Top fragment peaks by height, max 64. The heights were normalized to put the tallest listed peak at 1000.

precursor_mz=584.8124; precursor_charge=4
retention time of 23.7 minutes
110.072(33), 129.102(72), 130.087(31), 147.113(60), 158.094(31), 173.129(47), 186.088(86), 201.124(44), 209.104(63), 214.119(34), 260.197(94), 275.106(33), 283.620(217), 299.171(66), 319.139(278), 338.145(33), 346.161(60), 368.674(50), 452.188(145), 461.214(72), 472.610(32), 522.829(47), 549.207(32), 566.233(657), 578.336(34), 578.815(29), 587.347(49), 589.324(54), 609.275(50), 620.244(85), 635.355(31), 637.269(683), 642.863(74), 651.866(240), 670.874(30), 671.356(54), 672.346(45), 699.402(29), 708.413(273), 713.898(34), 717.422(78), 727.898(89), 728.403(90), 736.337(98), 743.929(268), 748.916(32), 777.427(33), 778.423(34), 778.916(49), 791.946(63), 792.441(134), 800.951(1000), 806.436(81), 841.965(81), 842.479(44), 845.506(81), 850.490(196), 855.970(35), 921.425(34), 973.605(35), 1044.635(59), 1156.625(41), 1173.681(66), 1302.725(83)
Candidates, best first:
- HAENNAVNAIEEAKKKAEEIK | 99%
Modified residues: none
Formula: C99H166N30O35
Calculated mass: 2335.2132 Da
Error: +3.1 ppm
Source protein: A1A0 ATPase, subunit H (atpH, Q6LYF3)
Protein's organism: Methanococcus maripaludis
Observed mass: 2335.220 Da
Matched peaks:
110.072(33) "H immonium", 129.102(72) "y1-H2O", 130.087(31) "y1-NH3", 147.113(60) "y1", 158.094(31) "int NA-CO", 173.129(47) "?", 186.088(86) "int NA", 201.124(44) "?", 209.104(63) "b2", 214.119(34) "int VN", 260.197(94) "y2", 275.106(33) "b5-NH3^2+", 283.620(217) "b5^2+", 299.171(66) "int NAI", 319.139(278) "b6^2+", 338.145(33) "b3", 346.161(60) "?", 368.674(50) "b7^2+", 452.188(145) "b4", 461.214(72) "b9^2+", 472.610(32) "y12^3+", 522.829(47) "y9^2+", 549.207(32) "b5-NH3", 566.233(657) "b5", 578.336(34) "y10-H2O^2+", 578.815(29) "?", 587.347(49) "y10^2+", 589.324(54) "y5", 609.275(50) "a6", 620.244(85) "b6-NH3", 635.355(31) "?", 637.269(683) "b6", 642.863(74) "y11-H2O^2+", 651.866(240) "y11^2+", 670.874(30) "?", 671.356(54) "?", 672.346(45) "?", 699.402(29) "y6-H2O", 708.413(273) "y12^2+", 713.898(34) "?", 717.422(78) "y6", 727.898(89) "?", 728.403(90) "?", 736.337(98) "b7", 743.929(268) "y13^2+", 748.916(32) "?", 777.427(33) "?", 778.423(34) "?", 778.916(49) "?", 791.946(63) "y14-H2O^2+", 792.441(134) "y14-NH3^2+", 800.951(1000) "y14^2+", 806.436(81) "?", 841.965(81) "y15-NH3^2+", 842.479(44) "?", 845.506(81) "y7", 850.490(196) "y15^2+", 855.970(35) "?", 921.425(34) "b9", 973.605(35) "y8", 1044.635(59) "y9", 1156.625(41) "?", 1173.681(66) "y10", 1302.725(83) "y11"

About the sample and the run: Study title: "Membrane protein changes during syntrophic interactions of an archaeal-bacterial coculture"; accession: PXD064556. The study covers Nitratidesulfovibrio vulgaris str. Hildenborough and Methanococcus maripaludis S2. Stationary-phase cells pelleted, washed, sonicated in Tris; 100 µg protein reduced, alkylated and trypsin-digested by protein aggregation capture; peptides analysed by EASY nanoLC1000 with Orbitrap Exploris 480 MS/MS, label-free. Sample conditions: treatment: monoculture; material: whole cells; medium: CCMA medium, anaerobic, 37 °C; time: stationary phase. The enzyme used for digestion was trypsin. Peptides were fragmented with HCD and the spectra were recorded on Orbitrap Exploris 480.